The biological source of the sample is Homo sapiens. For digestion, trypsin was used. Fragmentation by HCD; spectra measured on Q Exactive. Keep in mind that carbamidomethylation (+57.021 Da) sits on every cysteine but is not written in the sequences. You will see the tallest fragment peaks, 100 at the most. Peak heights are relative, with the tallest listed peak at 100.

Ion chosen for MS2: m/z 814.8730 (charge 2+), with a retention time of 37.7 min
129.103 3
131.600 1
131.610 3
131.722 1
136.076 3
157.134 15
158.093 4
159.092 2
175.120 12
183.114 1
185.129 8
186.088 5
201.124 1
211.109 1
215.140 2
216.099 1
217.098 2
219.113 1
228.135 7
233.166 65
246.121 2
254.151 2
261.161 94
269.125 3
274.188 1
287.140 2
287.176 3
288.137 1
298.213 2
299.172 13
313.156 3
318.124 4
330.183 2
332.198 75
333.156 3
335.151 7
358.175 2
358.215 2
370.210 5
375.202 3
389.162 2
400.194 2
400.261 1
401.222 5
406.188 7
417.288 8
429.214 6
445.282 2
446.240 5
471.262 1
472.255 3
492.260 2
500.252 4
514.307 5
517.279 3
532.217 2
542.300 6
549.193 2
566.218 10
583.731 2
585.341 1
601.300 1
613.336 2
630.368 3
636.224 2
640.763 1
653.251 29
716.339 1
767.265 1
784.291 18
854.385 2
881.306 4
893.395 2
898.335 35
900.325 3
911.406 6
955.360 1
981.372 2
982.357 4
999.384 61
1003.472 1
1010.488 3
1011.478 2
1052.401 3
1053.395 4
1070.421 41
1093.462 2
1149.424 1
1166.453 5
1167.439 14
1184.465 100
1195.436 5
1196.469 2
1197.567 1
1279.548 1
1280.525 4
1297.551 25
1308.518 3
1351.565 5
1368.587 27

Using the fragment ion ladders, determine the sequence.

A precursor at m/z 814.8730 with charge 2+ means a neutral mass of 1627.731 Da.

y-ion ladder, read starting at the C-terminus, from H2O plus a proton (19.018):
y1 175.120: +156.102 = R
y2 335.151: +160.031 = C(+57.02)
y3 406.188: +71.037 = A
y4 566.218: +160.030 = C(+57.02)
y5 653.251: +87.033 = S
y6 784.291: +131.040 = M
y7 898.335: +114.044 = N
y8 999.384: +101.049 = T
y9 1070.421: +71.037 = A
y10 1184.465: +114.044 = N
y11 1297.551: +113.086 = L/I
y12 1368.587: +71.036 = A
Difference between MH+ and the last y ion: 260.15 = a gap (could be F + L/I, in either order)

The b series goes from the N-terminus, and its starting value is a proton (1.007):
b2 261.161: +260.154 = a gap (could be F + L/I, in either order)
b3 332.198: +71.037 = A
b4 445.282: +113.084 = L/I
b6 630.368: +185.086 = a gap (could be A + N, or G + Q, in either order)

These steps get as far as [260.154 Da]ALNATNMSCACR, leaving the gaps open. L is written for L/I.

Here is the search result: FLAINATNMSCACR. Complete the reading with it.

260.154 = FL (calculated 260.152)
Total: 1627.727 Da calculated, 1627.731 Da from the precursor.

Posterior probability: 99%
Matched peaks:
* 175.12 = y1
* 335.15 = y2
* 406.19 = y3
* 566.22 = y4
* 653.25 = y5
* 784.29 = y6
* 898.34 = y7
* 999.38 = y8
* 1070.42 = y9
* 1184.47 = y10
* 1297.55 = y11
* 1368.59 = y12
* 261.16 = b2
* 332.20 = b3
* 445.28 = b4
* 630.37 = b6
* 158.09 = y1-NH3
* 318.12 = y2-NH3
* 389.16 = y3-NH3
* 549.19 = y4-NH3
* 636.22 = y5-NH3
* 767.27 = y6-NH3
* 881.31 = y7-NH3
* 981.37 = y8-H2O
* 982.36 = y8-NH3
* 1053.40 = y9-NH3
* 1166.45 = y10-H2O
* 1167.44 = y10-NH3
* 583.73 = y10-H2O^2+
* 1279.55 = y11-H2O
* 1280.53 = y11-NH3
* 640.76 = y11-NH3^2+
* 1351.57 = y12-NH3
* 542.30 = b5-NH3
* 613.34 = b6-NH3
* 233.17 = a2
* 417.29 = a4
* 157.13 = int LA-CO
* 185.13 = int LA
* 186.09 = int NA
* 216.10 = int TN
* 228.14 = int IN
* 298.21 = int LAI
* 299.17 = int AIN
* 370.21 = int AINA